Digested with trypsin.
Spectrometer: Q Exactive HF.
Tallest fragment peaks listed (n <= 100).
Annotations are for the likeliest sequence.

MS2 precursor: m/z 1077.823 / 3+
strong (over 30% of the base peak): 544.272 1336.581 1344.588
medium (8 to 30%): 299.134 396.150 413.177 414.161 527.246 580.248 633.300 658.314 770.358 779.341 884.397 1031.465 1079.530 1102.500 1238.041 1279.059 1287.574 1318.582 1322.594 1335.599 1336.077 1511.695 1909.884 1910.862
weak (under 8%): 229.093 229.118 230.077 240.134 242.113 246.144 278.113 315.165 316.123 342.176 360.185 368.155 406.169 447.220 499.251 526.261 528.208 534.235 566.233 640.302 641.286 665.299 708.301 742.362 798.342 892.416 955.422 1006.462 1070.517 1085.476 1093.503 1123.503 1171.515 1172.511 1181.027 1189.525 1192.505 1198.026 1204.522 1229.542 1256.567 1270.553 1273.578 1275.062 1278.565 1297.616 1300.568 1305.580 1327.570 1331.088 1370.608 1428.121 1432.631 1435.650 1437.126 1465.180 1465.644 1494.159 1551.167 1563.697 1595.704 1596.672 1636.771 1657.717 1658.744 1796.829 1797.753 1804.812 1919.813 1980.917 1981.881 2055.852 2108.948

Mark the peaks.
m/z 229.093: internal GGN
m/z 229.118: y2-NH3
m/z 230.077: internal DN
m/z 242.113: internal PSG
m/z 246.144: y2
m/z 278.113: b2
m/z 299.134: internal NPS
m/z 315.165: internal SNI
m/z 316.123: internal SGGN
m/z 342.176: y4-H2O
m/z 360.185: y4
m/z 406.169: b3
m/z 413.177: internal PSGGN
m/z 447.220: y5
m/z 526.261: y6-H2O
m/z 527.246: y6-NH3
m/z 534.235: b4
m/z 544.272: y6
m/z 633.300: b5
m/z 640.302: y7-H2O
m/z 641.286: y7-NH3
m/z 658.314: y7
m/z 708.301: b12-NH3^2+
m/z 742.362: a6
m/z 770.358: b6
m/z 798.342: b13^2+
m/z 884.397: b7
m/z 955.422: b16^2+
m/z 1031.465: b8
m/z 1085.476: b9-NH3
m/z 1102.500: b9
m/z 1123.503: y11
m/z 1171.515: b10-H2O
m/z 1172.511: b10-NH3
m/z 1181.027: b20^2+
m/z 1189.525: b10
m/z 1229.542: b21-NH3^2+
m/z 1238.041: b21^2+
m/z 1278.565: b22-H2O^2+
m/z 1279.059: b22-NH3^2+
m/z 1287.574: b22^2+
m/z 1300.568: b11-H2O
m/z 1305.580: y13-NH3
m/z 1318.582: b11
m/z 1322.594: y13
m/z 1335.599: b23-H2O^2+
m/z 1336.077: b23-NH3^2+
m/z 1336.581: b23-NH3^2+ iso1
m/z 1344.588: b23^2+
m/z 1428.121: b25-NH3^2+
m/z 1432.631: b12
m/z 1595.704: b13
m/z 1636.771: y16
m/z 1909.884: b16
m/z 1980.917: b17
m/z 2108.948: b18

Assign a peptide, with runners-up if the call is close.
- YNQQVHNFASENYSNIAQHDNVNPSGGNL, probability 99%